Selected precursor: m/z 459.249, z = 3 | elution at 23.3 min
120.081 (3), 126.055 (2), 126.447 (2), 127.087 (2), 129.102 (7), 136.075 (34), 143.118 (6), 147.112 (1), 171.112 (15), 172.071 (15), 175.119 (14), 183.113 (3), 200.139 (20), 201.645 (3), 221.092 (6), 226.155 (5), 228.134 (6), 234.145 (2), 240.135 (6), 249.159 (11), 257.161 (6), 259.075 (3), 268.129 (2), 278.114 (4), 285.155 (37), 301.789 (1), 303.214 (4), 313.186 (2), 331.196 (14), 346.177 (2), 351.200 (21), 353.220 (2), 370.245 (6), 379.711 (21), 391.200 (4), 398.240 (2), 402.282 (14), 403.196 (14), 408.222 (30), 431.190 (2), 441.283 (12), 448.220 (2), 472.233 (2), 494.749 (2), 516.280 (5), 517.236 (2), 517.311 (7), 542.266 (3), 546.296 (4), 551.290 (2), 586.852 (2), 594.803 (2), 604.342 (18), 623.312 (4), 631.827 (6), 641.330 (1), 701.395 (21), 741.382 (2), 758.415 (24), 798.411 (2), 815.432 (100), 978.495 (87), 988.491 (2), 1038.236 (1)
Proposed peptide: LGNLYGGPSDVKR (0.99)
Molecular formula: C60H98N18O19 | Theoretical neutral mass: 1374.7256 Da | Bond coverage: 12 of 12 | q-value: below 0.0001 | Protein: cAMP-dependent protein kinase (SMACR_07080, A0A8S8ZHK5) | Residues the ladder does not order: none
Identified fragments: {"immonium Y": 136.075, "a2": 143.118, "b2": 171.112, "internal-GN": 172.071, "y1": 175.119, "internal-NL-CO": 200.139, "y3²⁺": 201.645, "internal-YG": 221.092, "internal-NL": 228.134, "a3": 257.161, "b3-NH3": 268.129, "internal-YGG": 278.114, "b3": 285.155, "y2": 303.214, "y6²⁺": 351.200, "a4": 370.245, "y7²⁺": 379.711, "internal-NLY": 391.200, "b4": 398.240, "y3": 402.282, "y8²⁺": 408.222, "internal-GNLY": 448.220, "y4": 517.311, "y10²⁺": 546.296, "y11-NH3²⁺": 594.803, "y5": 604.342, "y12-NH3²⁺": 623.312, "y12²⁺": 631.827, "y6": 701.395, "y7-NH3": 741.382, "y7": 758.415, "y8-NH3": 798.411, "y8": 815.432, "y9": 978.495}

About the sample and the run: The sample was prepared from Sordaria macrospora. Recorded for this sample: strain: R19027 (wild type); genotype: wild type; genome: PRJNA391581; material: mycelium; time: 7 days; medium: BMM liquid medium; method: trypsin digestion, pH 8. The protein sample was treated with trypsin for digestion.